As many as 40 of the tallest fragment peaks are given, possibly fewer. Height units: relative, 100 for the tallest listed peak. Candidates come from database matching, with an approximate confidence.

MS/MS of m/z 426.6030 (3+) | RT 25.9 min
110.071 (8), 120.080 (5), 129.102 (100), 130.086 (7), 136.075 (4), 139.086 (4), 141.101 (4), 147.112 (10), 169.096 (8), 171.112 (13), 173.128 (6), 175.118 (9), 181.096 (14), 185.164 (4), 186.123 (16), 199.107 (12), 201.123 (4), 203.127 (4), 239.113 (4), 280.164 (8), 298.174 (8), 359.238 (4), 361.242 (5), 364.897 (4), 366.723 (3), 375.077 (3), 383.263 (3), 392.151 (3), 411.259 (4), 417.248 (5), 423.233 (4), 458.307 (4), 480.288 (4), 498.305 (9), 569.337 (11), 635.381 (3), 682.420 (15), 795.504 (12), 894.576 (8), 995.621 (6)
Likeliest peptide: GKPTVILAHTIK
Certainty: almost certain, 99%
Mods: none
Elemental formula: C59H104N16O15
Theoretical neutral mass: 1276.7867 Da
Share of listed intensity explained: 68%
Bonds covered: 9 of 11
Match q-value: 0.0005
Residues whose order the peaks leave open: G1-K2, T10-I11
Labelled peaks: 129.102 is y1-18, 186.123 is b2, 682.420 is y6, 795.504 is y7, 569.337 is y5, 147.112 is y1, 498.305 is y4, 280.164 is PTV-18 internal, 298.174 is PTV internal, 894.576 is y8, 169.096 is b2-17, 110.071 is imm(H), 130.086 is y1-17, 995.621 is y9, 361.242 is y3, 411.259 is PTVI internal, 423.233 is LAHT internal, 364.897 is y10(3+), 480.288 is y4-18

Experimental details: Protease: trypsin. These spectra were measured on Q Exactive HF-X.